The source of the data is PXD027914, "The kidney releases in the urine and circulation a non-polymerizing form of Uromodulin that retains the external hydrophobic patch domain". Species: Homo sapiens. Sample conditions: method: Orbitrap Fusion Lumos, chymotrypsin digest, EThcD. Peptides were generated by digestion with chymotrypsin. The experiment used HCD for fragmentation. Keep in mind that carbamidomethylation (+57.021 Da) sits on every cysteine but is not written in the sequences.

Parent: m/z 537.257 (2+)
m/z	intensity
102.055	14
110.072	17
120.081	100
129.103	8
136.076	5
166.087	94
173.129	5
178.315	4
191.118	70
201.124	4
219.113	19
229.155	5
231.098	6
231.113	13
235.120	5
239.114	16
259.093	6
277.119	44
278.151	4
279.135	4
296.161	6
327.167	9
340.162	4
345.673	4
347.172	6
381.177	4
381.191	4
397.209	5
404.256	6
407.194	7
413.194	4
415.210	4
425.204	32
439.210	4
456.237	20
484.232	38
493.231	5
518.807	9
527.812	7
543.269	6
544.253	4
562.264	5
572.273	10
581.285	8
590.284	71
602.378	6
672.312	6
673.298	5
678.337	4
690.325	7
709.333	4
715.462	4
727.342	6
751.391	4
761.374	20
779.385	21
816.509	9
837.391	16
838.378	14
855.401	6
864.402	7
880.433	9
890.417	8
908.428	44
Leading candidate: AFQHPPTEF, 0.99
Modified residues: none; Matched intensity: 79%; Backbone bonds with an ion: 7 of 8; Protein: Clusterin (CLU, P10909); Organism: Homo sapiens; Observed mass: 1072.499 Da; Termini: one end was not made by the enzyme; Order not shown by the fragments: A1-F2
Labelled peaks: 120.08 -> imm. F | 166.09 -> y1 | 590.28 -> y5 | 191.12 -> a2 | 908.43 -> b8 | 277.12 -> y2-H2O | 484.23 -> b4 | 425.20 -> PPTE internal | 779.39 -> b7 | 456.24 -> a4 | 761.37 -> b7-H2O | 219.11 -> b2 | 110.07 -> imm. H | 837.39 -> y7-H2O | 102.06 -> imm. E | 838.38 -> y7-NH3 | 572.27 -> y5-H2O | 880.43 -> a8 | 581.29 -> b5 | 890.42 -> b8-H2O | 296.16 -> PPT internal | 727.34 -> y6 | 855.40 -> y7 | 231.10 -> TE internal | 347.17 -> b3 | 493.23 -> y4 | 235.12 -> HP internal | 709.33 -> y6-H2O | 278.15 -> PPT-H2O internal | 413.19 -> FQH internal | 751.39 -> a7 | 381.19 -> b7-H2O++ | 678.34 -> b6